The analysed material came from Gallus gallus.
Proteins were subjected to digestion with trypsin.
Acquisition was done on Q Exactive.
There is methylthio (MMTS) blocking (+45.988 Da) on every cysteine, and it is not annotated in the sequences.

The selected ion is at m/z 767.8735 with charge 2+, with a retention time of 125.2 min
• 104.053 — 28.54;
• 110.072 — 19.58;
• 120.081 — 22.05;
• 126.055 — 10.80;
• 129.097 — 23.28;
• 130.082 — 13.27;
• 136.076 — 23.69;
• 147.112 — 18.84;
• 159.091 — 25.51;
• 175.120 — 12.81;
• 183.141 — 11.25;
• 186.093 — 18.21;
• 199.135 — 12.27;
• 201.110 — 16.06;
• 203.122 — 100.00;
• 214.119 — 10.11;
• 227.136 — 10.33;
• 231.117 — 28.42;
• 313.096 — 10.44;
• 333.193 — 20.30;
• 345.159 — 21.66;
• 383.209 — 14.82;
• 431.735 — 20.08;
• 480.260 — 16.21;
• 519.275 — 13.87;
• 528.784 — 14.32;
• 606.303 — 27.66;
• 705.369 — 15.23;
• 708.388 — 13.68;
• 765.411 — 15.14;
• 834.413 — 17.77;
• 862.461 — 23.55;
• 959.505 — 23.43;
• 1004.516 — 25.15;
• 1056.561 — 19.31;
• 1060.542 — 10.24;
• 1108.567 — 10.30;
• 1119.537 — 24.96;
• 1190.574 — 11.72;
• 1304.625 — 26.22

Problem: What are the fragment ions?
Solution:
104.053 M immonium
147.112 y1
159.091 W immonium
203.122 a2
214.119 internal VN
231.117 b2
333.193 y2
345.159 b3
519.275 y3
606.303 y4
705.369 y5
834.413 y6
1004.516 y8
1119.537 y9
1190.574 y10
1304.625 y11

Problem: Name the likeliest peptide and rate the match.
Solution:
1. MVNADGLEVSWWK (confidence 0.99)

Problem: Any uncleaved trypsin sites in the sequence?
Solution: None present.

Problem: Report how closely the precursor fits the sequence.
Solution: We calculate m/z 767.8716, so the error is +2.5 ppm.